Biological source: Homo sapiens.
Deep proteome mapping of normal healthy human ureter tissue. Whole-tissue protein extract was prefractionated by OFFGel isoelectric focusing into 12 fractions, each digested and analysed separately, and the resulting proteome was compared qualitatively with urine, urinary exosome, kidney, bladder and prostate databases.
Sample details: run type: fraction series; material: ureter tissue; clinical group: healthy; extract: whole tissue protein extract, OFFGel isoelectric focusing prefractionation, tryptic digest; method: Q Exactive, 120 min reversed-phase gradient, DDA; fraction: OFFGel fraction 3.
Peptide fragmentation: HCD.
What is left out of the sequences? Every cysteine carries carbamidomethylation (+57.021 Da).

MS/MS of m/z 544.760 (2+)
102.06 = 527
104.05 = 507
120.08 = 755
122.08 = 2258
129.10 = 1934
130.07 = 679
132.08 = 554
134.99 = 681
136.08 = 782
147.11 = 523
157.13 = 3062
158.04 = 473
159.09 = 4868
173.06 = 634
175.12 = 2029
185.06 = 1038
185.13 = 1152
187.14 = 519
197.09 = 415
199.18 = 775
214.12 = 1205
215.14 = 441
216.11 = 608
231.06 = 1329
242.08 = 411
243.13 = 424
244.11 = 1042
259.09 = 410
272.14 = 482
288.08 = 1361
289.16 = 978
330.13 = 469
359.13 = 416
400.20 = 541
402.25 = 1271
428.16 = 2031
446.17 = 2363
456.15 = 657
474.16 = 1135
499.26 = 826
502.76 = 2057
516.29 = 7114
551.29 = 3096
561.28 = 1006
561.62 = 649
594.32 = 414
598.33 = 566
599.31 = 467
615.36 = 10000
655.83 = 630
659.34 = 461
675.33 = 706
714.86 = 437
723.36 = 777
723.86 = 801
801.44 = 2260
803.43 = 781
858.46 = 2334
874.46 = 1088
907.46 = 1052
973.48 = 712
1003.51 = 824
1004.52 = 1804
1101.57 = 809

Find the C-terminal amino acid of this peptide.
R = arginine.

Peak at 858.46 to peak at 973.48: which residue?
The gap equals 115.02 and corresponds to aspartate (D), which has a residue mass of 115.03.

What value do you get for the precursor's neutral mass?
1087.505 Da, calculated as (m/z − 1.00728) × 2.

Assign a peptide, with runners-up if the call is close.
DDGWVNLNR
Match confidence: 0.99

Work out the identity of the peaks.
159.09,imm W
173.06,DG internal
175.12,y1
214.12,VN internal
216.11,GW-CO internal
231.06,b2
244.11,GW internal
272.14,y2-NH3
288.08,b3
289.16,y2
359.13,DGW internal
400.20,WVN internal
402.25,y3
446.17,a4
456.15,b4-H2O
474.16,b4
499.26,y4-NH3
516.29,y4
598.33,y5-NH3
615.36,y5
801.44,y6
858.46,y7
973.48,y8

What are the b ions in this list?
b2, b3 and b4.

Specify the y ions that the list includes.
y1, y2, y3, y4, y5, y6, y7 and y8.

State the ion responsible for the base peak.
m/z: 615.36 | Ion: y5 | Description: the last 5 residues (VNLNR), charge 1+